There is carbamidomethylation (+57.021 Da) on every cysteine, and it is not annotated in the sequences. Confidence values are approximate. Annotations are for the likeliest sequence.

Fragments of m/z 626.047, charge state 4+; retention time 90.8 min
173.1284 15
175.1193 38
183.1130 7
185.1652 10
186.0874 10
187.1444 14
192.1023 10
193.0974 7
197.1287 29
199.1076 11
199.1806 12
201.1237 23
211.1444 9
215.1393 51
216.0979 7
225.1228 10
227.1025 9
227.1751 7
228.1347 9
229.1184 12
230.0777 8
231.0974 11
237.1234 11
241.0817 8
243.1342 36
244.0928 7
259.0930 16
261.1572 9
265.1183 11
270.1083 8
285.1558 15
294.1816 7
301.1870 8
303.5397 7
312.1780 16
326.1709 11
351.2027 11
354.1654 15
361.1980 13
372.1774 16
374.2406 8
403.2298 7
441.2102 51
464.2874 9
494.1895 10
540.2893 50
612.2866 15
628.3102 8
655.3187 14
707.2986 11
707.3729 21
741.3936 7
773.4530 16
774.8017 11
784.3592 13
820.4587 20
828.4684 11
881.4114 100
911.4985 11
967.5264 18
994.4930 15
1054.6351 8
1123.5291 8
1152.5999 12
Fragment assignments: y1+ +R 175.1193, y3+ +LD 403.2298, y4+ +H 540.2893, y5+ +D 655.3187, y6+ +E 784.3592, y7+ +P 881.4114, y7++ 441.2102, y8+ +I 994.4930, y9+ +E 1123.5291, b2+ +YT 265.1183, b4+ +ND 494.1895, a2+ 237.1234, int(EIE-H2O) 354.1654, int(EIE) 372.1774, int(PEDHLD) 707.2986
Leading candidate: YTNDLGTEIEEIEIPEDHLDR (very strong)
Mods: none | Elemental formula: C107H165N27O42 | Calculated monoisotopic mass: 2500.1605 Da | Cleavages seen: 10 of 20 | Precursor neutral mass: 2500.159 Da | Residues whose order the peaks leave open: Y1-T2, N3-D4, L5-I12, L19-D20

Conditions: Organism of origin: Staphylococcus aureus. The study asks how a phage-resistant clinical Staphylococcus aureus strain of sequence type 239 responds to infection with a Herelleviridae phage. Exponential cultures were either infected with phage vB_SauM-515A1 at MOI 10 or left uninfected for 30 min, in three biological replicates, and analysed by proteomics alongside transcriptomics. The sample: strain: SA191REV (sequence type 239); material: cells; medium: LB. Peptides were generated by digestion with trypsin. Which instrument? Q Exactive HF.